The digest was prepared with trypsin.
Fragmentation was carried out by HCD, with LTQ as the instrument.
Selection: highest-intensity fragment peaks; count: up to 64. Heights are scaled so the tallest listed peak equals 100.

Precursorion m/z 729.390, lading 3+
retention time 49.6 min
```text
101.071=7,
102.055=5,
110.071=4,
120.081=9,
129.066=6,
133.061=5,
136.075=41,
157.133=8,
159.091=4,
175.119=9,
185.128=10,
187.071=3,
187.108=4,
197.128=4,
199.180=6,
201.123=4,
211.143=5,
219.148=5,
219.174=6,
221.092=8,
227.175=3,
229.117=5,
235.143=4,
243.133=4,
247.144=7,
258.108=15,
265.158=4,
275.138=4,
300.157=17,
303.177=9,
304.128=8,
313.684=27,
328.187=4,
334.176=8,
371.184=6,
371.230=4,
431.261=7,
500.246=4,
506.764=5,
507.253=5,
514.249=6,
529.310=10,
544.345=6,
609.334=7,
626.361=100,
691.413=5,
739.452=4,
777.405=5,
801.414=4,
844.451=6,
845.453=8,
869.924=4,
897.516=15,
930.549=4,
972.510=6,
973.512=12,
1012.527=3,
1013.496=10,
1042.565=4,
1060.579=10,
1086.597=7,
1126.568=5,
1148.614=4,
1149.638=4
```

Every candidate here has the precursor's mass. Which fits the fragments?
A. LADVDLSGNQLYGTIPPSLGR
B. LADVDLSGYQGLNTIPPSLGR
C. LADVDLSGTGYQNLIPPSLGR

A

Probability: 99%
Ion assignments: y_6 = 626.361, imm. Y = 136.075, y_6 2+ = 313.684, b_3 = 300.157, y_9 = 897.516, y_5 = 529.310, b_10 = 1013.496, y_10 = 1060.579, b_2 = 185.128, y_1 = 175.119, int YG = 221.092, a_2 = 157.133, int LYG = 334.176, imm. Q = 101.071, b_5 = 514.249, b_11 = 1126.568, int DL = 229.117, int IP = 211.143, y_7 = 739.452, int VDL = 328.187, int LS = 201.123, y_5 2+ = 265.158, y_10-H2O = 1042.565, int AD = 187.071